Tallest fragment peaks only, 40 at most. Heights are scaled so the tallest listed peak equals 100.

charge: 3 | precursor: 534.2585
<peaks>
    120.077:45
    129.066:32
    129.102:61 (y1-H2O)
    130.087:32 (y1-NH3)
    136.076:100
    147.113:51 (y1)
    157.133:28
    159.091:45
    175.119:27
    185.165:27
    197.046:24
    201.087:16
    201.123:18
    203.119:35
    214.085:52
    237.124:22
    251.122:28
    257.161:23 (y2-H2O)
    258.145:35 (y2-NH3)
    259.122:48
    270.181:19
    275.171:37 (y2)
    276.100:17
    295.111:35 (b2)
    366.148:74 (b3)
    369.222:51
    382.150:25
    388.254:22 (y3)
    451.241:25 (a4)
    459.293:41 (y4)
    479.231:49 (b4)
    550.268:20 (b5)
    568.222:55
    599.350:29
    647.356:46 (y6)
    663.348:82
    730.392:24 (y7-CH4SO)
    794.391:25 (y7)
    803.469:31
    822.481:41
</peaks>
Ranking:
  FM(+15.99)AIAEQM(+15.99)GMALQK (0.55)
  FM(+15.99)AIAEQMGM(+15.99)ALQK (0.40)
Same sequence; the site is what is uncertain.
Protein's organism: Sordaria macrospora
Neutral mass: 1599.754 Da

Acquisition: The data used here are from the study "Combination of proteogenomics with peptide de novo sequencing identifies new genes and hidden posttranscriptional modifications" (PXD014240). The sample material stems from Sordaria macrospora. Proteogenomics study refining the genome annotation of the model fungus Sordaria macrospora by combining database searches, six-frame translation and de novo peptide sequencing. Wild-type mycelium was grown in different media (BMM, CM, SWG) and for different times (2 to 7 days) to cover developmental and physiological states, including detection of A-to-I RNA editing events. Sample details: strain: R19027 (wild type); genotype: wild type; genome: PRJNA391581; material: mycelium; time: 7 days; medium: BMM liquid medium; method: trypsin digestion, pH 8. Protease for the digest: trypsin.